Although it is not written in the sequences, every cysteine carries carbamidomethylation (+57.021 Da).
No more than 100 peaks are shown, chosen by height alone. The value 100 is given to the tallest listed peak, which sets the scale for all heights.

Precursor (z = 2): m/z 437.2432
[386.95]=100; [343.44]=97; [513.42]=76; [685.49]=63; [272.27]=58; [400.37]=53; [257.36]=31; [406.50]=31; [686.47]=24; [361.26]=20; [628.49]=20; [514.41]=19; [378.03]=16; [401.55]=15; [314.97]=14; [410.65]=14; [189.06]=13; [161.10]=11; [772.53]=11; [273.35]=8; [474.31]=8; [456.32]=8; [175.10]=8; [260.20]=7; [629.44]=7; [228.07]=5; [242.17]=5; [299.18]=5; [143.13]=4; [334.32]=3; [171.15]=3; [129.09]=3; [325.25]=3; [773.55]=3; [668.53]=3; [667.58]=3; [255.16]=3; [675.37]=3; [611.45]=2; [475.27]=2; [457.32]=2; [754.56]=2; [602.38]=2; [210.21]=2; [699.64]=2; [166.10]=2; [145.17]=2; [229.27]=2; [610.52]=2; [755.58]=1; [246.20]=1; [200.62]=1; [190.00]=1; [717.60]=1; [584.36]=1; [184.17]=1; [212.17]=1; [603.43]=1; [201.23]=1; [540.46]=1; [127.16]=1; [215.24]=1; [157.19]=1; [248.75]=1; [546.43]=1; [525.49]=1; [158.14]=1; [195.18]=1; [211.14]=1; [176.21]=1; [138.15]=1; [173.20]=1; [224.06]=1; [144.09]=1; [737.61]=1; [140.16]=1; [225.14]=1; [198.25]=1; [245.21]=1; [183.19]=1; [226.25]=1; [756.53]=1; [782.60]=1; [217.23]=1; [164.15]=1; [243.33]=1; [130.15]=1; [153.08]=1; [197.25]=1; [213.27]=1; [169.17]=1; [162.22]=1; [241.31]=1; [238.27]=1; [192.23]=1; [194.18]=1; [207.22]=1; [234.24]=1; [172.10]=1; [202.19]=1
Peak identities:
- 175.10: y1+ +R
- 272.27: y2+ +P
- 400.37: y3+ +K
- 513.42: y4+ +L
- 257.36: y4++
- 628.49: y5+ +D
- 314.97: y5++
- 685.49: y6+ +G
- 343.44: y6++
- 772.53: y7+ +S
- 386.95: y7++
- 189.06: b2+ +TS
- 361.26: b4+ +GD
- 474.31: b5+ +L
- 255.16: y2-NH3+
- 611.45: y5-NH3+
- 667.58: y6-H2O+
- 668.53: y6-NH3+
- 334.32: y6-H2O++
- 754.56: y7-H2O+
- 378.03: y7-H2O++
- 171.15: b2-H2O+
- 228.07: b3-H2O+
- 456.32: b5-H2O+
- 161.10: a2+
- 401.55: y3+ iso1
- 475.27: b5+ iso1
- 514.41: y4+ iso1
- 629.44: y5+ iso1
- 686.47: y6+ iso1
- 773.55: y7+ iso1
Hits:
* TSGDLKPR (firm, 99%)
Modified residues: none; Error: +0.3 ppm; Backbone bonds with an ion: 7 of 7; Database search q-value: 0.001; Protein: SH3 and PX domain-containing protein 2A (SH3PXD2A, Q5TCZ1); Position in protein: 714-721; Species: Homo sapiens; Observed mass: 872.472 Da

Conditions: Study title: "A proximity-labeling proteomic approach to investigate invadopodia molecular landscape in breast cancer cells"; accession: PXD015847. The sample material stems from Homo sapiens. The sample: strain: MDA-MB-231; material: cells; extract: avidin pulldown of biotinylated proteins. Proteins were proteolysed with trypsin. The mass spectrometer was LTQ Orbitrap Velos. The fragment scans are low resolution (about ±0.5 m/z).